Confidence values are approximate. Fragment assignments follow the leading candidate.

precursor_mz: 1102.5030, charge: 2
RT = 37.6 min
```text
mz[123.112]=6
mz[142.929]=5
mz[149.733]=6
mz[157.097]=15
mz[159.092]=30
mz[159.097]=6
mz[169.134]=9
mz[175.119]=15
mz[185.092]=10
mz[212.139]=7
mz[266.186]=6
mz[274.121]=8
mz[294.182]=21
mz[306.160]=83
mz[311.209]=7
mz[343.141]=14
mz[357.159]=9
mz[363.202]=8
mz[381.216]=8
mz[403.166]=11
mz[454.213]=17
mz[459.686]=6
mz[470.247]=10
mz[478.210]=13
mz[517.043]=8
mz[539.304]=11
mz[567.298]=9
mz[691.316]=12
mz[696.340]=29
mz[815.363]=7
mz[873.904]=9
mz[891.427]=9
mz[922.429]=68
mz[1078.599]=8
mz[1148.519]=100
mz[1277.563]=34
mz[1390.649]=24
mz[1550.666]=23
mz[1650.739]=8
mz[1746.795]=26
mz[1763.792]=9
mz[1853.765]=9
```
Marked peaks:
175.119: y1 +R
306.160: y2 +M
478.210: y4 +GD
691.316: y6 +NV
891.427: y8 +TV
1148.519: y10 +PC[Carbamidomethyl]
1277.563: y11 +E
1390.649: y12 +L
1550.666: y13 +C[Carbamidomethyl]
1746.795: y15 +PV
873.904: y15++
922.429: y16++ +P
274.121: b2 +WS
343.141: b3-H2O
157.097: internal VG
185.092: internal SP
294.182: internal PPV
357.159: internal PVC[Carbamidomethyl]
381.216: internal SPPV
403.166: internal C[Carbamidomethyl]LE
454.213: internal PPVC[Carbamidomethyl]
470.247: internal PVC[Carbamidomethyl]L
567.298: internal PPVC[Carbamidomethyl]L
696.340: internal PPVC[Carbamidomethyl]LE
159.092: immonium W
Leading candidate: WSSPPVC[Carbamidomethyl]LEPC[Carbamidomethyl]TVNVGDMR (99%)
Mods: carbamidomethylation on C7 and carbamidomethylation on C11
Theoretical neutral mass: 2202.9860 Da
Intensity explained: 83%
Neutral mass: 2202.991 Da

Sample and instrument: Protein digestion was performed with trypsin. The data come from Q Exactive.